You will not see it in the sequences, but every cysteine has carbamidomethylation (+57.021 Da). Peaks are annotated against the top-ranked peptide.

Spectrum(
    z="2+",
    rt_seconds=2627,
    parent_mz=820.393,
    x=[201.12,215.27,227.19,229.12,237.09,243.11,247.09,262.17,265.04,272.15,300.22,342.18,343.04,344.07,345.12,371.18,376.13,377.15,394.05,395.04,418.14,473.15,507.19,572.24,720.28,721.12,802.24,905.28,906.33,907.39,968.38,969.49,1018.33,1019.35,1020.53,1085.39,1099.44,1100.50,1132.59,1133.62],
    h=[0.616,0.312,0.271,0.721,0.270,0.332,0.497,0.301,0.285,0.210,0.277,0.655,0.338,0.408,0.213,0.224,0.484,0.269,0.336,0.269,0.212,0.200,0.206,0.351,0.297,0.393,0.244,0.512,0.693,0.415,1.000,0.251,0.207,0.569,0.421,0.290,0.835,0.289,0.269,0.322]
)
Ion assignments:
y2	262.17
y7^2	376.13
y4	418.14
y13^2	721.12
y9	968.38
y9 M+1	969.49
y10	1099.44
y10 M+1	1100.50
Suggested sequence: AQPMLMGCYGIGVSR
Chance of being right: 90%
Not ruled out: none in contention
Modifications: only the fixed ones
Chemical formula: C69H114N20O20S3
Bond coverage: 6 of 14
Taxon: Bacillus subtilis
Measured neutral mass: 1638.771 Da
Stretches of unproven order: A1-Q2, P3-L5, G7-C8, Y9-I11, G12-V13, S14-R15

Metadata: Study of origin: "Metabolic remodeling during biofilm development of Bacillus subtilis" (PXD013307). Sampled organism(s): Bacillus subtilis subsp. subtilis NCIB 3610 = ATCC 6051 = DSM 10. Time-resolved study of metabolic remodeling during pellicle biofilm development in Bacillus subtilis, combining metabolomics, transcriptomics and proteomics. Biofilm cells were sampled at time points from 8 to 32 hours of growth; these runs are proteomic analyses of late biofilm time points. Recorded for this sample: strain: NCIB 3610; material: pellicle biofilm cells; time: 28 h. enzyme=trypsin. Which fragmentation method? HCD. Fragment m/z values are accurate only to about 0.5.